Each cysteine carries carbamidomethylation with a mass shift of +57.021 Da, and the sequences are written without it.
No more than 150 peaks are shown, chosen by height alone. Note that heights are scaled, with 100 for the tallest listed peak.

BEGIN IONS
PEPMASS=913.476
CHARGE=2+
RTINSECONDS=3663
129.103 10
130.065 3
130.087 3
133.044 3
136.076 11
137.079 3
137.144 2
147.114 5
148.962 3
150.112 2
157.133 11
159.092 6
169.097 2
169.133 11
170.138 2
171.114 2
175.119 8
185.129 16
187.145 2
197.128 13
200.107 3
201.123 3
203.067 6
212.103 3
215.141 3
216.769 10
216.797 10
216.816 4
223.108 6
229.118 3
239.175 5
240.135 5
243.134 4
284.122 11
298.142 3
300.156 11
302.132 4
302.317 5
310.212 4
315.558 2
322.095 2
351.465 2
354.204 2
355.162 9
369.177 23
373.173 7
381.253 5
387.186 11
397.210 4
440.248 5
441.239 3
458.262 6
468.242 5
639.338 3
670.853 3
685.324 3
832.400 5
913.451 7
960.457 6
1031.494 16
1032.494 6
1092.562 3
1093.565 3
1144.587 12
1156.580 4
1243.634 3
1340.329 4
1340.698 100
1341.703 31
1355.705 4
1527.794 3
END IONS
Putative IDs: {"ALDSVPVLAQFEAFYR": 0.99}
Bond coverage: 11 of 15 | Neutral mass: 1824.937 Da
Assigned peaks: {"136.08": "Y immonium", "137.08": "Y immonium 13C", "157.13": "a2+", "169.13": "int VP-CO", "170.14": "int VP-CO 13C", "175.12": "y1+", "185.13": "b2+", "197.13": "int VP", "201.12": "int LD-CO", "203.07": "int DS", "229.12": "int LD", "284.12": "int DSV-H2O", "300.16": "b3+", "302.13": "int DSV", "310.21": "int PVL", "369.18": "b4-H2O+", "387.19": "b4+", "468.24": "b5-H2O+", "670.85": "y11++", "685.32": "y5+", "832.40": "y6+", "960.46": "y7+", "1031.49": "y8+", "1032.49": "y8+ 13C", "1144.59": "y9+", "1243.63": "y10+", "1340.70": "y11+", "1341.70": "y11+ 13C"}

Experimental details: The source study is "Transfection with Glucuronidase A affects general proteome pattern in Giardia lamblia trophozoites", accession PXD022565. Derived from Giardia duodenalis assemblage B. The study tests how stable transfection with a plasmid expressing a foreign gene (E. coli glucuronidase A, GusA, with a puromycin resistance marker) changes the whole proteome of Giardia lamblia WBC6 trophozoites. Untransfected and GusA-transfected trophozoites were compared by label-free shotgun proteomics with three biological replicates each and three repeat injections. Sample details: strain: WBC6; material: trophozoites; genotype: wild type (untransfected); medium: modified TYI-S-33. The protease here was trypsin. These are HCD spectra acquired on Q Exactive HF.